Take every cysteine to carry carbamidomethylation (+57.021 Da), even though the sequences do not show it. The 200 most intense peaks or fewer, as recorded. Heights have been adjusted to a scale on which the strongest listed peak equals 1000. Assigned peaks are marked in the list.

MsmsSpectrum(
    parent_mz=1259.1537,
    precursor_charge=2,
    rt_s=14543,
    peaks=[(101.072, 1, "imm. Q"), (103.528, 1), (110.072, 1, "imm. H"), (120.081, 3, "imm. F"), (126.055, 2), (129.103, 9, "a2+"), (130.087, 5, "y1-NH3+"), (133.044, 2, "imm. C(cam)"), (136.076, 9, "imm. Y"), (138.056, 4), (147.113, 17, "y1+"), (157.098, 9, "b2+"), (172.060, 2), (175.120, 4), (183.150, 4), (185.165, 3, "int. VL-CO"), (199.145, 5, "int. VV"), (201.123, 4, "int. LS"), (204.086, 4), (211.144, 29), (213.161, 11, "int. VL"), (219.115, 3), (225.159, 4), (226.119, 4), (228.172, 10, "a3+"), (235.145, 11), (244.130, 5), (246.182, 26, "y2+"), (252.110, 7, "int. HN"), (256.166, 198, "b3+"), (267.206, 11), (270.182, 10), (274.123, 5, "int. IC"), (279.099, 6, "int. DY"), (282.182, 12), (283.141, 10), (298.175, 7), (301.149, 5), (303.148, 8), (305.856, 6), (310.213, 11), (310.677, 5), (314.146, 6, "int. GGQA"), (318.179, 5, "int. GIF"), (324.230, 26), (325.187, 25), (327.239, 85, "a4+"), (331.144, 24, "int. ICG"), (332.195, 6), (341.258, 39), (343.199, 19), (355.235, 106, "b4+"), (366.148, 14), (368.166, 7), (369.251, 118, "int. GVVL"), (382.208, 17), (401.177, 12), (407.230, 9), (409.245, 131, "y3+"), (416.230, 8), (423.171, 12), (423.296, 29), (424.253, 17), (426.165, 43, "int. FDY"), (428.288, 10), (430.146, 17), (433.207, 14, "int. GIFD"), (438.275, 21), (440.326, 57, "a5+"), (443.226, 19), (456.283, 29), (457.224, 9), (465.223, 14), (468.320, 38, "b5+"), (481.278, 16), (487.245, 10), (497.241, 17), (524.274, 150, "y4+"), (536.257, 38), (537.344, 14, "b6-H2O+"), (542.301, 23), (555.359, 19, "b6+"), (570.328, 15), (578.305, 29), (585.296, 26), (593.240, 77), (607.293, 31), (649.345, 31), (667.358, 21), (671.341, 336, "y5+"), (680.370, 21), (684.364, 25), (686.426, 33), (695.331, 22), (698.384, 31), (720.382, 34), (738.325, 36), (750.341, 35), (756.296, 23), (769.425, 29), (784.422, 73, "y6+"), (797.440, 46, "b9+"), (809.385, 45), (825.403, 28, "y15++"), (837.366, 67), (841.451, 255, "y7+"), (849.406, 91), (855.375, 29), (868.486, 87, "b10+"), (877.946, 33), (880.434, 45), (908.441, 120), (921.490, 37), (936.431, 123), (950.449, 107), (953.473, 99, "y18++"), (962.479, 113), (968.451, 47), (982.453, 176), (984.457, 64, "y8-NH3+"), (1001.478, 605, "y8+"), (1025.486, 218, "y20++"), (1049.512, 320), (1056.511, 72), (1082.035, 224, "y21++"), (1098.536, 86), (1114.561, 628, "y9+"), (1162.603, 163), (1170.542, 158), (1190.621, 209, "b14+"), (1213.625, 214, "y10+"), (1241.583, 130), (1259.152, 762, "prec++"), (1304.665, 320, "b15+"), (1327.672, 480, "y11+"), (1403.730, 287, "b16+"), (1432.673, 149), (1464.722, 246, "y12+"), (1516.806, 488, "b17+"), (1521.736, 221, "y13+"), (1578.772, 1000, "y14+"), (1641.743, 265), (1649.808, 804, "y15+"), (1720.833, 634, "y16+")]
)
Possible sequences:
* VGVVLSGGQAAGGHNVICGIFDYVK (firm, 99%)
PTMs: only the fixed ones
Calculated monoisotopic mass: 2516.2846 Da
Precursor mass error: +3.3 ppm
Intensity explained: 73%
Cleavages seen: 22 of 24
Protein's organism: Toxoplasma gondii
Measured neutral mass: 2516.293 Da
Stretches of unproven order: V1-G2, G8-Q9

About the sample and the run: Species in the dataset: Homo sapiens and Toxoplasma gondii RH. Peptides were produced with trypsin as the protease. Source instrument: Q Exactive HF.